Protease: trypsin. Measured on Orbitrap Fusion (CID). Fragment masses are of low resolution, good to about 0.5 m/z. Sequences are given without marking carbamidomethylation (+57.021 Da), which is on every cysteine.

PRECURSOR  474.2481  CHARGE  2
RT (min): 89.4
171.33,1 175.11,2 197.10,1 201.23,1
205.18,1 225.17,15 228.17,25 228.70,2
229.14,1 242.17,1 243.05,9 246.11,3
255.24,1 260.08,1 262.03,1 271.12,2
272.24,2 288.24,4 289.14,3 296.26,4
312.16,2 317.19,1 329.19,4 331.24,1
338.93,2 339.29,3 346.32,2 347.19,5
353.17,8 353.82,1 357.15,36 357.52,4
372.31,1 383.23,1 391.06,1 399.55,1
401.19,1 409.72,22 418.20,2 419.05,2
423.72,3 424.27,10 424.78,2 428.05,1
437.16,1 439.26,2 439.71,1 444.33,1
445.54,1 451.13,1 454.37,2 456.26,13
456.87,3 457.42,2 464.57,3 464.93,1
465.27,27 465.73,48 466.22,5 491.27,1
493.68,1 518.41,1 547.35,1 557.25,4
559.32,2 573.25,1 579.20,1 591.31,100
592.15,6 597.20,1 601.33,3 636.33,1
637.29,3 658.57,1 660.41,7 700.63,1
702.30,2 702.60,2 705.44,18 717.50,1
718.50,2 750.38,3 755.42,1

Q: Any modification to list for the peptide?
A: Yes: acetylation on the N-terminus.

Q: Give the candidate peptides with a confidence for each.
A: (+42.01)-SLNPFTAR - very high, 99%

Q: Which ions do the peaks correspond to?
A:
  175.11 y1
  225.17 b2-H2O
  228.17 y2-H2O
  243.05 b2
  246.11 y2
  296.26 y5++
  339.29 b3-H2O
  347.19 y3
  353.17 y6++
  357.15 b3
  409.72 y7++
  465.27 p-H2O++
  591.31 y5
  592.15 y5 13C
  601.33 b5
  705.44 y6

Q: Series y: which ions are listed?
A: y1, y2, y3, y5, y6 and y7.

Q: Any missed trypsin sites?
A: No site was missed.

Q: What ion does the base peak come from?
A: Ion y5 is the peak at m/z 591.31: the last 5 residues (PFTAR), charge 1+.

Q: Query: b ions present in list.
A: b2, b3 and b5.